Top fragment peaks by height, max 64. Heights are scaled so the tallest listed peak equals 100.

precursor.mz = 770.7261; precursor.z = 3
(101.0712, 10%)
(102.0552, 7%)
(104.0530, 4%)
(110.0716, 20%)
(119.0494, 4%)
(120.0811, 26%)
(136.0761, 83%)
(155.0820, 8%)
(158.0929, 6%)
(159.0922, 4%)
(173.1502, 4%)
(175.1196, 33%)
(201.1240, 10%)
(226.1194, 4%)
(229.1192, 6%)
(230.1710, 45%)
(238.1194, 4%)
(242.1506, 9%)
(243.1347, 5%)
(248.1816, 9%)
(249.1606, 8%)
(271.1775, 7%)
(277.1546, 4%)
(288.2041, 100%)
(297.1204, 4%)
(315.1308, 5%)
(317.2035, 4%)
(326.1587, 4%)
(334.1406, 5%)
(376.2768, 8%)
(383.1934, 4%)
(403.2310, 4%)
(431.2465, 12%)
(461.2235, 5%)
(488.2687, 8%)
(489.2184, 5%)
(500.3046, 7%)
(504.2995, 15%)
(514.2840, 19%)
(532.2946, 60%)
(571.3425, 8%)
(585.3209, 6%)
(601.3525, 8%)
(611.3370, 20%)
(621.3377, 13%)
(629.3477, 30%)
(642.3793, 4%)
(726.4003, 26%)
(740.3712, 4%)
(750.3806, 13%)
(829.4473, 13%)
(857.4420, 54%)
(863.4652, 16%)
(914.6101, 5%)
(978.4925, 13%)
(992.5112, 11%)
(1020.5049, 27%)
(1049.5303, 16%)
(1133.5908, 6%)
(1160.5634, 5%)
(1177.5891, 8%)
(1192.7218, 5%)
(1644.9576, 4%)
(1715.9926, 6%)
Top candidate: [+229.1629]-SNTPPMYLQADIEAFDIR - very strong
Formula: C100[13C]4H161N24[15N]O32S | Calculated mass: 2309.1565 Da | Explained intensity: 85% | Cleavages seen: 16 of 17 | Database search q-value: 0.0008 | From protein: N(6)-adenosine-methyltransferase non-catalytic subunit METTL14 (METTL14, Q9HCE5) | Taxon: Homo sapiens | Order not shown by the fragments: A14-F15
Marked peaks:
  175.1196 y1 +R
  288.2041 y2 +I
  403.2310 y3 +D
  621.3377 y5 +AF
  750.3806 y6 +E
  863.4652 y7 +I
  978.4925 y8 +D
  1049.5303 y9 +A
  1177.5891 y10 +Q
  317.2035 b1 +[+229.1629]-S
  431.2465 b2 +N
  532.2946 b3 +T
  629.3477 b4 +P
  726.4003 b5 +P
  857.4420 b6 +M
  1020.5049 b7 +Y
  1133.5908 b8 +L
  158.0929 y1-NH3
  271.1775 y2-NH3
  1160.5634 y10-NH3
  514.2840 b3-H2O
  611.3370 b4-H2O
  504.2995 a3
  601.3525 a4
  829.4473 a6
  992.5112 a7
  201.1240 int DI-CO
  229.1192 int DI
  242.1506 int LQ
  243.1347 int IE
  249.1606 int YL-CO
  277.1546 int YL
  315.1308 int QAD
  334.1406 int AFD
  489.2184 int PPMY
  101.0712 Q immonium
  102.0552 E immonium
  104.0530 M immonium
  120.0811 F immonium
  136.0761 Y immonium
  230.1710 cleaved tag

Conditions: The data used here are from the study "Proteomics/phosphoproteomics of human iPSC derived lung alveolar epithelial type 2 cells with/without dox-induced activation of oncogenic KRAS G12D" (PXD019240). Sampled organism(s): Homo sapiens. Sample details: strain: iPSC line with NKX2-1 GFP and SFTPC tdTomato reporters; material: iPSC-derived alveolar epithelial type 2 cells; genotype: doxycycline-inducible KRAS G12D in AAVS1; extract: whole proteome; tmt mix: doxycycline vs vehicle. Peptides were produced with trypsin as the protease. Mass spectrometer used: Q Exactive HF-X. Peaks come from MaxQuant's processed lists, in which most multiply charged fragments are given as 1+.